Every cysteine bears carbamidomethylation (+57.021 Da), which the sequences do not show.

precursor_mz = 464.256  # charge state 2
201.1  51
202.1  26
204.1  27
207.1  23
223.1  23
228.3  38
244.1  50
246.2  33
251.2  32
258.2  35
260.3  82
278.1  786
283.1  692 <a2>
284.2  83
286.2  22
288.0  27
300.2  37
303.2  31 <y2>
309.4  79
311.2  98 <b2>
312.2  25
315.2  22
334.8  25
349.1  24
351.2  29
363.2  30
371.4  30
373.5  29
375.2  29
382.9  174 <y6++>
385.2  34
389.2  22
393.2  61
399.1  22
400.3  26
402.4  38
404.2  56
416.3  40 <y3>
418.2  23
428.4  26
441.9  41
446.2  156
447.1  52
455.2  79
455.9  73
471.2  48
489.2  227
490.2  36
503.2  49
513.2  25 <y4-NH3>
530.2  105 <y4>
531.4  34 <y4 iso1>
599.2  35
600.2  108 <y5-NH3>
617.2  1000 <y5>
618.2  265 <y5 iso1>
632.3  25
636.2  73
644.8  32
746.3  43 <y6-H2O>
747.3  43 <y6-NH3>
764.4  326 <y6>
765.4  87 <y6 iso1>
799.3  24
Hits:
#1 YFSNLRK (confidence 0.99)
Formula: C43H66N12O11; Monoisotopic mass: 926.4974 Da; Explained intensity: 51%; Bond coverage: 5 of 6; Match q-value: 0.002; Protein's organism: Bacillus subtilis; Order not fixed by the main ion series: R6-K7

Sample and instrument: Taxonomy: Bacillus subtilis subsp. subtilis NCIB 3610 = ATCC 6051 = DSM 10. Peptides were generated by digestion with trypsin. Ions fragmented via HCD. Fragments were measured at unit resolution, so match them within 0.5 m/z.